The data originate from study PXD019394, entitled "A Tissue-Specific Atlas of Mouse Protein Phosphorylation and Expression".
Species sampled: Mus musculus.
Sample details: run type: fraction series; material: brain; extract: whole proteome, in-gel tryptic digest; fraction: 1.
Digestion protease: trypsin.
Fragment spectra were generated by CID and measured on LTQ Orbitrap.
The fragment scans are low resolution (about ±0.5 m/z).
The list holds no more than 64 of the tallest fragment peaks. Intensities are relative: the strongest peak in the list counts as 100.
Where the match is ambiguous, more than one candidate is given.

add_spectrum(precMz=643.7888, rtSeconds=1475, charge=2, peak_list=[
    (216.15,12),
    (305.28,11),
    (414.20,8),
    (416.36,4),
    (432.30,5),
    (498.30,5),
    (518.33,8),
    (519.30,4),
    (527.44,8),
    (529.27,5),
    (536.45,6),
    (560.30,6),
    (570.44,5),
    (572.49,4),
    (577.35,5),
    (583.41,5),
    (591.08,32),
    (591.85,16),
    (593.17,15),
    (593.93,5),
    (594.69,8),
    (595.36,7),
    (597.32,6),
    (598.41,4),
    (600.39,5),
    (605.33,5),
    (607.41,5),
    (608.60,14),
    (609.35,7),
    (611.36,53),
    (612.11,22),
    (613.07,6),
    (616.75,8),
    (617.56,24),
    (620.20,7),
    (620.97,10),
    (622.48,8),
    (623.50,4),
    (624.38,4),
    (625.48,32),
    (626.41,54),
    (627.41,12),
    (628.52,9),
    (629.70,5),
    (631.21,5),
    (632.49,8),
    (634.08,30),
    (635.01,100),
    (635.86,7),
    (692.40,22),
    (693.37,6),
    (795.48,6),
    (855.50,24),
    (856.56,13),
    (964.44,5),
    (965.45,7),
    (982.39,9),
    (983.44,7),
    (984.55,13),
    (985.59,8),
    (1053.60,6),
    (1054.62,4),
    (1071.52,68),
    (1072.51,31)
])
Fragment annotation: {"y3 +GTK": 305.28, "y5 +NV": 518.33, "y6 +C(pam)": 692.40, "y7 +Y": 855.50, "y8 +E": 984.55, "y9 +S": 1071.52, "y9++": 536.45, "y10++ +Q": 600.39, "b2 +SQ": 216.15, "b4 +SE": 432.30, "b5 +Y": 595.36, "b8 +C(pam)NV": 982.39, "y9-H2O": 1053.60, "b4-H2O": 414.20, "b5-H2O": 577.35, "b8-H2O": 964.44, "b8-NH3": 965.45, "prec-H2O++": 635.01, "y6 isotope": 693.37, "y7 isotope": 856.56, "b8 isotope": 983.44, "y8 isotope": 985.59, "y9-H2O isotope": 1054.62, "y9 isotope": 1072.51}
Assignment: SQSEYC(pam)NVGTK - strong, 90%
Mods: propionamide on C6
Calculated mass: 1285.5609 Da
Bonds covered: 7 of 10
From protein: WD repeat and FYVE domain-containing protein 3 (Wdfy3, Q6VNB8)
Position in protein: 1940-1950
Species: Mus musculus
Measured neutral mass: 1285.563 Da
Order taken from the database: N7-V8, G9-K11